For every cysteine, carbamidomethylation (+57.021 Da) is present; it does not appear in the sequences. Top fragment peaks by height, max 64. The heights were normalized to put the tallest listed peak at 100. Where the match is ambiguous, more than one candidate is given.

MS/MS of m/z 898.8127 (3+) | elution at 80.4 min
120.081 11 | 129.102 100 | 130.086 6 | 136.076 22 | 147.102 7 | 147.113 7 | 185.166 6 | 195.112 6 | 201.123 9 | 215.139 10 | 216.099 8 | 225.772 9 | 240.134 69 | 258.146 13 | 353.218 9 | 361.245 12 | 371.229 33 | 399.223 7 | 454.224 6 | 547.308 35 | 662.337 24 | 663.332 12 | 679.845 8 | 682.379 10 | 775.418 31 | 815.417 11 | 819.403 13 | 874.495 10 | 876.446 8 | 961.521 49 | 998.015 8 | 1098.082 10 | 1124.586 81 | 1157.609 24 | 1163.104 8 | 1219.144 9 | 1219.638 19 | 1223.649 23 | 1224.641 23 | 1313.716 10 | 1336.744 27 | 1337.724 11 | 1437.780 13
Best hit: EKIESIDEANKTLVYSVIDGETLK, 90%
Modified residues: none | Elemental formula: C118H196N28O43 | Monoisotopic mass: 2693.4011 Da | Share of listed intensity explained: 80% | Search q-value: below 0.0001 | Protein match: Bet v I/Major latex protein domain-containing protein (LOC101259244, A0A3Q7GDF2) | Location: 73-96 | Protein's organism: Solanum lycopersicum
Ions assigned:
  129.102 y1-H2O
  130.086 y1-NH3
  136.076 Y immonium
  147.113 y1
  201.123 int(SI)
  215.139 int(TL)
  240.134 b2-H2O
  258.146 b2
  353.218 b3-H2O
  361.245 y3
  371.229 b3
  547.308 y5
  662.337 y6
  679.845 b12²⁺
  682.379 b6-H2O
  775.418 y7
  815.417 b7
  874.495 y8
  961.521 y9
  998.015 y18²⁺
  1098.082 y20²⁺
  1124.586 y10
  1219.144 y22²⁺
  1219.638 y22²⁺+i
  1223.649 y11
  1336.744 y12
  1437.780 y13

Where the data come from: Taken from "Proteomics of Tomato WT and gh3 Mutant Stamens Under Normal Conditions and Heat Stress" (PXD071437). This sample is of Solanum lycopersicum origin. The sample: strain: Micro-Tom; material: stamens from 10 mm floral buds. Cleavage enzyme: trypsin. Run on Q Exactive.